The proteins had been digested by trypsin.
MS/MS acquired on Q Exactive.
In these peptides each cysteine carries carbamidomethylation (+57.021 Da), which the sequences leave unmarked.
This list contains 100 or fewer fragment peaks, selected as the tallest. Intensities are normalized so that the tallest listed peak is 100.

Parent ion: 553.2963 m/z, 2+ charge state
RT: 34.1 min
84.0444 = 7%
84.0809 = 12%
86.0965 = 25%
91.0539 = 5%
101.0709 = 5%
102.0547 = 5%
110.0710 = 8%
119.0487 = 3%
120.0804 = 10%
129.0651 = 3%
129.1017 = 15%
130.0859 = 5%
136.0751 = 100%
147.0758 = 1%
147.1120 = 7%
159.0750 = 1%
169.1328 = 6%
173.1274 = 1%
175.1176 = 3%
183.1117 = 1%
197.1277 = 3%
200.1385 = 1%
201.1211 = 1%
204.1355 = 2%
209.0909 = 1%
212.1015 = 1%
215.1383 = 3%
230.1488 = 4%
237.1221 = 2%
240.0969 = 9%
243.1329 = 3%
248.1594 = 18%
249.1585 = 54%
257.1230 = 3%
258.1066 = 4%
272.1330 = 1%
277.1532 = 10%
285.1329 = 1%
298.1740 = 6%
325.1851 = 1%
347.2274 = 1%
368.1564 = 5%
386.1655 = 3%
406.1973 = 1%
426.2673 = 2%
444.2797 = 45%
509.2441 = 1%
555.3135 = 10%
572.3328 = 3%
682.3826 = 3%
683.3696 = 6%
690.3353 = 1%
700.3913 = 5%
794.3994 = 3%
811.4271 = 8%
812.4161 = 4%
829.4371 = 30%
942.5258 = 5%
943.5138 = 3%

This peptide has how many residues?
Residue count: 9.

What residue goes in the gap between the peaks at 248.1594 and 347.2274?
The gap comes to 99.0680. The residue that fits is valine (V), residue mass 99.0684.

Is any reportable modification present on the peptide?
No modification to report.

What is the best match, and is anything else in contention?
YLEQQPVTK
Confidence: very high

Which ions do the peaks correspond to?
147.1120: y1, 248.1594: y2, 347.2274: y3, 444.2797: y4, 572.3328: y5, 700.3913: y6, 829.4371: y7, 942.5258: y8, 277.1532: b2, 406.1973: b3, 129.1017: y1-H2O, 130.0859: y1-NH3, 230.1488: y2-H2O, 426.2673: y4-H2O, 555.3135: y5-NH3, 682.3826: y6-H2O, 683.3696: y6-NH3, 811.4271: y7-H2O, 812.4161: y7-NH3, 249.1585: a2, 169.1328: int PV-CO, 173.1274: int VT-CO, 183.1117: int VT-H2O, 197.1277: int PV, 201.1211: int VT, 215.1383: int LE-CO, 240.0969: int EQ-H2O, 243.1329: int LE, 257.1230: int QQ, 258.1066: int EQ, 298.1740: int PVT, 325.1851: int QPV, 368.1564: int EQQ-H2O, 386.1655: int EQQ, 84.0444: E-H2O immonium, 84.0809: K-NH3 immonium, 86.0965: L/I immonium, 101.0709: Q immonium, 102.0547: E immonium, 136.0751: Y immonium

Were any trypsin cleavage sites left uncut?
No, none.